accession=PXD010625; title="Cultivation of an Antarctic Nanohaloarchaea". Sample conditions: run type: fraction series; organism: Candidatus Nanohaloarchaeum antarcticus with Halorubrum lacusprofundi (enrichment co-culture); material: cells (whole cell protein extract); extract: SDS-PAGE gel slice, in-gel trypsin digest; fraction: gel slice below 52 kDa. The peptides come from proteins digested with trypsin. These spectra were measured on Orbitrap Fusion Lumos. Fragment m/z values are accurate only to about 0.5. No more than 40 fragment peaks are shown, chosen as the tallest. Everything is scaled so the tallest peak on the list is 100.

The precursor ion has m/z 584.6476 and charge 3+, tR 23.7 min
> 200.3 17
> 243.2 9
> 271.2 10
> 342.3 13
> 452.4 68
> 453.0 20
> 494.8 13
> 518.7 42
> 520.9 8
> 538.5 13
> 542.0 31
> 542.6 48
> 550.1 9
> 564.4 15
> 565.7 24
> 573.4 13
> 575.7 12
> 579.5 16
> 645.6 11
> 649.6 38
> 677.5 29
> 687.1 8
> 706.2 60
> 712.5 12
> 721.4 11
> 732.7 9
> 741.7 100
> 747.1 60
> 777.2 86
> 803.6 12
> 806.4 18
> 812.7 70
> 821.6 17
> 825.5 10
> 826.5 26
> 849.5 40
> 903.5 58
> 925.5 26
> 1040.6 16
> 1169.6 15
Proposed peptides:
* GAAAALKEHPEITTQSK: 0.99
PTMs: none
Molecular formula: C75H126N22O26
Precursor error: -0.2 ppm
Matched intensity: 76%
Bonds covered: 13 of 16
Neutral mass: 1750.921 Da
Stretches of unproven order: T14-K17
Fragment assignments: y5 (564.4), y6 (677.5), y7 (806.4), y8 (903.5), y8++ (452.4), y9 (1040.6), y9++ (520.9), y10 (1169.6), y11++ (649.6), y12++ (706.2), y13++ (741.7), y13+++ (494.8), y14++ (777.2), y14+++ (518.7), y15++ (812.7), y15+++ (542.0), y16+++ (565.7), b3 (200.3), b4 (271.2), b5 (342.3), b8 (712.5), b9 (849.5), b11++ (538.5), b13++ (645.6), y13-H2O++ (732.7), b14-H2O++ (687.1), a4 (243.2), b16++ or y15-H2O++ (803.6)